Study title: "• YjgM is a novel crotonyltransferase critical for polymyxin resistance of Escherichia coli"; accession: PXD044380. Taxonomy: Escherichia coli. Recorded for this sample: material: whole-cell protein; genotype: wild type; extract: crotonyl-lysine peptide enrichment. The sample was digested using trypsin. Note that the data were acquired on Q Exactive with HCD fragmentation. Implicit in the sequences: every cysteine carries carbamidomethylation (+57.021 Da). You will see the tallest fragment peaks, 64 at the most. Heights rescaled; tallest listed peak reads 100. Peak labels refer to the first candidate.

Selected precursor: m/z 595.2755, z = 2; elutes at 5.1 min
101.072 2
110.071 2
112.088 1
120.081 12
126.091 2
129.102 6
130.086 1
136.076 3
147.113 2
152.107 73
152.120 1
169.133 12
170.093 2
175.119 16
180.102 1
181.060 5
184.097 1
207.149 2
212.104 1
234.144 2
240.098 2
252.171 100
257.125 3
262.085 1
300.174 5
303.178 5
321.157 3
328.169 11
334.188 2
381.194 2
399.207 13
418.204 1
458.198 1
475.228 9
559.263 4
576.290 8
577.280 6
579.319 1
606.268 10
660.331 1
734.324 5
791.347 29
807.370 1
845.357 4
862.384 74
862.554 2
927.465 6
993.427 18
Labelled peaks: y1 +R (175.119) | y3 +NE (418.204) | y4 +G (475.228) | y5 +M (606.268) | y6 +Q (734.324) | y7 +G (791.347) | y8 +A (862.384) | y9 +M (993.427) | b2 +K(+68.03)M (328.169) | b3 +A (399.207) | y4-NH3 (458.198) | y8-NH3 (845.357) | b3-H2O (381.194) | a1 (169.133) | a2 (300.174) | int(AGQ) (257.125) | imm(Q) (101.072) | imm(R-NH3) (112.088)
Match: K(+68.03)MAGQMGNER
Assignment confidence: 99%
Mods: crotonylation on K1 | Monoisotopic mass: 1188.5380 Da | Precursor error: -1.3 ppm | Share of listed intensity explained: 46% | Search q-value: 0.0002 | Species: Escherichia coli | Measured neutral mass: 1188.536 Da